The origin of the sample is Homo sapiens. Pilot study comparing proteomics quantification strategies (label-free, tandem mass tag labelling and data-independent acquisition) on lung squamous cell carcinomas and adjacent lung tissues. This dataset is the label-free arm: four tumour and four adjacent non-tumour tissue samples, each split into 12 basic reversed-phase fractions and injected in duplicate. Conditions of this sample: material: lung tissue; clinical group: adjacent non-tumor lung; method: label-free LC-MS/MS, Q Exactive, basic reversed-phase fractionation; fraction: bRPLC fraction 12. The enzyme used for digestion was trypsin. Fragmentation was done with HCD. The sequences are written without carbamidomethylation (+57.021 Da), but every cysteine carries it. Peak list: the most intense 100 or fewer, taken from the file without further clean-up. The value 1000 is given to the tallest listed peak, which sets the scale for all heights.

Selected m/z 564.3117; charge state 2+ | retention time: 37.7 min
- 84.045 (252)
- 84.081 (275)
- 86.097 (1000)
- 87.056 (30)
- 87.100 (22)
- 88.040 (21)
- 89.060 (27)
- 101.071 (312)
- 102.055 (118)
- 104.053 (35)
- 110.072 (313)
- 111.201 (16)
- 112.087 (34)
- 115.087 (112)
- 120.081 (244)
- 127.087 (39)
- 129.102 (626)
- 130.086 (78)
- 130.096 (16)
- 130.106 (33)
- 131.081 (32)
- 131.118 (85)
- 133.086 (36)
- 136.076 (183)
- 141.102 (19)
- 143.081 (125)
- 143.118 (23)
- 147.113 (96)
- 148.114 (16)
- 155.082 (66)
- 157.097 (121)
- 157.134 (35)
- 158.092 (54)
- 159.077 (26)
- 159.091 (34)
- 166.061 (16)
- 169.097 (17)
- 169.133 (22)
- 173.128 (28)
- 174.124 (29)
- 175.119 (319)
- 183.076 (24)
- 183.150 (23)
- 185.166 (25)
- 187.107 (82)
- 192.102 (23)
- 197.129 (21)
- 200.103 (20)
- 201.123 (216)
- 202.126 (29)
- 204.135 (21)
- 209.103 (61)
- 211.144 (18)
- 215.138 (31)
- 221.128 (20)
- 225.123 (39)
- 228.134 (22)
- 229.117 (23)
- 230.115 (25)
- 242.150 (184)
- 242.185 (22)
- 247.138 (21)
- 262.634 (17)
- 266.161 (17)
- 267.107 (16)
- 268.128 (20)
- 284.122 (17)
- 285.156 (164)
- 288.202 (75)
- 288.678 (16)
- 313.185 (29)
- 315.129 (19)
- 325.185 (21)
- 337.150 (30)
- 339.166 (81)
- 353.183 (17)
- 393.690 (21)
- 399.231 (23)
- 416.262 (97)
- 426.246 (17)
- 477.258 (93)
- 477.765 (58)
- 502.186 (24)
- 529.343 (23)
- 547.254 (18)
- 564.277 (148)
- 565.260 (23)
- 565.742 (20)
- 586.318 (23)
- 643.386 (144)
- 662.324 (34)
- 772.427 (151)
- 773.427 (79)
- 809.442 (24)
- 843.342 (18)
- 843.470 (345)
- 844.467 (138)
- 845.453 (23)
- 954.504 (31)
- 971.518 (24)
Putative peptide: [Carbamyl]-LQAENLQLR
Probability: 99%
Modifications: carbamylation on the N-terminus; Formula: C47H82N16O16; Calculated monoisotopic mass: 1126.6095 Da; Mass error: -0.6 ppm; Intensity explained: 58%; Bond coverage: 8 of 8; From protein: ARF GTPase-activating protein GIT1 (GIT1, Q9Y2X7); Taxon: Homo sapiens
Identified fragments: {"175.12": "y1", "288.20": "y2", "416.26": "y3", "529.34": "y4", "643.39": "y5", "772.43": "y6", "843.47": "y7", "971.52": "y8", "157.10": "b1", "285.16": "b2", "158.09": "y1-17", "399.23": "y3-17", "954.50": "y8-17", "477.26": "y8-18^2", "268.13": "b2-17", "339.17": "b3-17", "129.10": "a1", "200.10": "int. QA", "228.13": "int. NL", "242.15": "int. LQ", "315.13": "int. AEN", "84.05": "E-18 immonium", "86.10": "L/I immonium", "87.06": "N immonium", "101.07": "Q immonium", "102.06": "E immonium", "112.09": "R-17 immonium", "87.10": "L/I immonium 13C", "130.11": "a1 13C", "773.43": "y6 13C", "844.47": "y7 13C"}